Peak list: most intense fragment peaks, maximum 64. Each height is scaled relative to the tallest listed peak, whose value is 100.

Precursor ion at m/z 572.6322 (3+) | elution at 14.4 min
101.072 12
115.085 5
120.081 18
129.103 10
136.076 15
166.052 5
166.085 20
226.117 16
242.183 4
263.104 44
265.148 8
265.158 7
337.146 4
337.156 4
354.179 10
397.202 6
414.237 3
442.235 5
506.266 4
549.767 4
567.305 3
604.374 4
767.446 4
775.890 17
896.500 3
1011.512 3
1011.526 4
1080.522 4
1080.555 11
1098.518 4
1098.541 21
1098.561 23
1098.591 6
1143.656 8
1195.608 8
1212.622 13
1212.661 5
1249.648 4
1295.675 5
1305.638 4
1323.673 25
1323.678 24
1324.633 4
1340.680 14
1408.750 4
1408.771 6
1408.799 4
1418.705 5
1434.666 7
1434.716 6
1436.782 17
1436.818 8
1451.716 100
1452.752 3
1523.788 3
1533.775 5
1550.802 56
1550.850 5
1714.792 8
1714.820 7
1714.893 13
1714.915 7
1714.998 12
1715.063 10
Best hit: KIKAYYEDSPQQVF [secure]
Modified residues: none
Molecular formula: C80H118N18O24
Precursor error: +10.6 ppm
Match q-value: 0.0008
Residues the ladder does not order: K1-I2, K3-Y5
What each peak is:
101.072 12 immonium Q
115.085 5 unassigned
120.081 18 immonium F
129.103 10 unassigned
136.076 15 immonium Y
166.052 5 unassigned
166.085 20 y1
226.117 16 internal PQ
242.183 4 b2
263.104 44 unassigned
265.148 8 unassigned
265.158 7 y2
337.146 4 unassigned
337.156 4 unassigned
354.179 10 internal PQQ
397.202 6 unassigned
414.237 3 unassigned
442.235 5 unassigned
506.266 4 b8++
549.767 4 b9++
567.305 3 unassigned
604.374 4 b5
767.446 4 b6
775.890 17 b13++
896.500 3 b7
1011.512 3 b8
1011.526 4 unassigned
1080.522 4 b9-H2O
1080.555 11 unassigned
1098.518 4 unassigned
1098.541 21 b9
1098.561 23 unassigned
1098.591 6 unassigned
1143.656 8 unassigned
1195.608 8 b10
1212.622 13 unassigned
1212.661 5 unassigned
1249.648 4 unassigned
1295.675 5 a11
1305.638 4 b11-H2O
1323.673 25 b11
1323.678 24 unassigned
1324.633 4 unassigned
1340.680 14 unassigned
1408.750 4 unassigned
1408.771 6 unassigned
1408.799 4 unassigned
1418.705 5 unassigned
1434.666 7 b12-NH3
1434.716 6 unassigned
1436.782 17 unassigned
1436.818 8 unassigned
1451.716 100 b12
1452.752 3 unassigned
1523.788 3 unassigned
1533.775 5 b13-NH3
1550.802 56 b13
1550.850 5 unassigned
1714.792 8 unassigned
1714.820 7 unassigned
1714.893 13 unassigned
1714.915 7 unassigned
1714.998 12 unassigned
1715.063 10 unassigned

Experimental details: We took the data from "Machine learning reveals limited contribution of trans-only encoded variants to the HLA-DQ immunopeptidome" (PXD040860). Derived from Homo sapiens. The sample: run type: fraction series; strain: IHW09061; material: HLA-homozygous B lymphoblastoid cells; medium: RPMI with 15% fetal bovine serum and sodium pyruvate; extract: HLA-DQ-bound peptides (SPVL3 antibody affinity eluate); fraction: RP-HPLC fraction 21. The peptides were not produced by a protease digestion step. Tandem mass spectra were obtained on TripleTOF 5600.